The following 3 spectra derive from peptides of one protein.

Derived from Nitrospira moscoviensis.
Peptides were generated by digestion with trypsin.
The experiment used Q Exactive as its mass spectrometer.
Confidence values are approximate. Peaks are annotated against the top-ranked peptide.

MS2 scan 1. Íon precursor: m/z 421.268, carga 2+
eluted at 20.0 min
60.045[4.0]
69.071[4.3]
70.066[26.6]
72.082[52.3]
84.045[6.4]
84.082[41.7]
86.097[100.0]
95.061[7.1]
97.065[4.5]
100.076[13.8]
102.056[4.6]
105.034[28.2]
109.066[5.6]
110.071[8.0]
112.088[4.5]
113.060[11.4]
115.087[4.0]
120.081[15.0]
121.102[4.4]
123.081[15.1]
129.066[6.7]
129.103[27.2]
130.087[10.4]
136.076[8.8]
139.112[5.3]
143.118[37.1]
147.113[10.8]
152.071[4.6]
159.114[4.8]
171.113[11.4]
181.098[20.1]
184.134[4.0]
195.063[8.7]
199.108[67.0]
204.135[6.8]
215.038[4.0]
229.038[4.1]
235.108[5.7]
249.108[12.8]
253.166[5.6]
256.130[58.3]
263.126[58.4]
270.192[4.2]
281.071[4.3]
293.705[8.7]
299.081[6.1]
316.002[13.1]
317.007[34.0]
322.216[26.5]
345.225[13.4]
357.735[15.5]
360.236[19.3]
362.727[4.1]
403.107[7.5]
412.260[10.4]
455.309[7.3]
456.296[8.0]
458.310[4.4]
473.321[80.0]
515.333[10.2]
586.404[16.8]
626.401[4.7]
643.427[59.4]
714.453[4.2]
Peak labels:
72.082	immonium V
84.082	immonium K-NH3
86.097	immonium L/I
100.076	a1
112.088	immonium R-NH3
129.066	int. AG
129.103	y1-H2O
130.087	y1-NH3
147.113	y1
171.113	a2
181.098	b2-H2O
199.108	b2
204.135	y2
256.130	b3
270.192	int. LR
293.705	y5^2
322.216	y6^2
357.735	y7^2
360.236	y3
412.260	precursor-H2O^2
455.309	y4-H2O
456.296	y4-NH3
473.321	y4
586.404	y5
626.401	y6-NH3
643.427	y6
ID: [Formyl]-VAGILRGK
Match confidence: probable

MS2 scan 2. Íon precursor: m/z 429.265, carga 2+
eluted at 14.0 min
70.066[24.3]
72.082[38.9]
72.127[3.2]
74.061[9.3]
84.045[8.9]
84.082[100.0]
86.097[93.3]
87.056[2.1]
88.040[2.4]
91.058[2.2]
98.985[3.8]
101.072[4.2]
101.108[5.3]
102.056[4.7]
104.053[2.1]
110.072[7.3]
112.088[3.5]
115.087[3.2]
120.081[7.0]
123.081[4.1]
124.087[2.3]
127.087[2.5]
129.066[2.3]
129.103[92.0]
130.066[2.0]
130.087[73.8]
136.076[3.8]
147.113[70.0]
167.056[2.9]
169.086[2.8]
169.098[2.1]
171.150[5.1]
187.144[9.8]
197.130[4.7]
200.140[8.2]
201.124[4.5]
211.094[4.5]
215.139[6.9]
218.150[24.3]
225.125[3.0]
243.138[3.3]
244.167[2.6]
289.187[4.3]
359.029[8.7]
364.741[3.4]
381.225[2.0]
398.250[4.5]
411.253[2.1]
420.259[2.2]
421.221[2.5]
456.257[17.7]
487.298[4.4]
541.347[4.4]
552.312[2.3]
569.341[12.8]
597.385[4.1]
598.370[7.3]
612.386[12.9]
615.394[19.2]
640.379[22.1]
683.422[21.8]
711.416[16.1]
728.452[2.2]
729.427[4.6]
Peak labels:
74.061	immonium T
84.082	immonium K-NH3
86.097	immonium L/I
101.108	immonium K
102.056	a1
112.088	immonium R-NH3
129.103	y1-H2O
130.087	y1-NH3
147.113	y1
200.140	y2-H2O
201.124	y2-NH3
215.139	a2
218.150	y2
225.125	b2-H2O
289.187	y3
364.741	y7^2
398.250	int. GRLA
420.259	precursor-H2O^2
456.257	b4
541.347	y5-NH3
552.312	b5-NH3
569.341	b5
598.370	y6-NH3
612.386	a6
615.394	y6
640.379	b6
683.422	a7
711.416	b7
ID: [Formyl]-TLGRLAAK
Match confidence: probable

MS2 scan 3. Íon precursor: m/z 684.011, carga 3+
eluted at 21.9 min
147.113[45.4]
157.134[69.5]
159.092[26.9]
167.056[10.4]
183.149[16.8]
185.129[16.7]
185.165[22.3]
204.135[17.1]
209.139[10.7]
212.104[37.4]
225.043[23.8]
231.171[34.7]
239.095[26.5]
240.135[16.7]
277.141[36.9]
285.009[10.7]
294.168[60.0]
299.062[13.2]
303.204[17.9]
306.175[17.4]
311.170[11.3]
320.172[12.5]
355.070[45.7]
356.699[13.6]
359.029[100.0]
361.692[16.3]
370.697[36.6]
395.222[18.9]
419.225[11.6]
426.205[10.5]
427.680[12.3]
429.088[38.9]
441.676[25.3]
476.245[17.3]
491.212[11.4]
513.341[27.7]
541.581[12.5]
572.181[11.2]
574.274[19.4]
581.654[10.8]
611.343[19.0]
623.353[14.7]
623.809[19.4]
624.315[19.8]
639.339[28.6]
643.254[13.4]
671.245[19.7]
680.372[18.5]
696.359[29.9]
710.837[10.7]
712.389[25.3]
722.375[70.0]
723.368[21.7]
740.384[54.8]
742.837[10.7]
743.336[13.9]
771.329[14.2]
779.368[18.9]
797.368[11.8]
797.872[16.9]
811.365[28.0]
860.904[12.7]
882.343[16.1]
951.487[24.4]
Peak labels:
231.171	y2
277.141	b2-NH3
294.168	b2
311.170	b5-H2O^2
320.172	b5^2
361.692	b6-H2O^2
370.697	b6^2
419.225	b7^2
476.245	b8^2
611.343	a5
639.339	b5
712.389	a6
722.375	b6-H2O
723.368	b6-NH3
740.384	b6
742.837	b13^2
743.336	b13^2 iso1
811.365	b14^2
860.904	b15^2
951.487	b8
ID: HRPTFTPNVDM[Oxidation]GDHVVIV
Match confidence: confident

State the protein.
Large ribosomal subunit protein uL13 (rplM, A0A0K2GC42).

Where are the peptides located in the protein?
TLGRLAAK (24-31), VAGILRGK (32-39), HRPTFTPNVDMGDHVVIV (40-57).

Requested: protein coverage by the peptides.
The protein has 142 residues and they cover 34 of them (24%).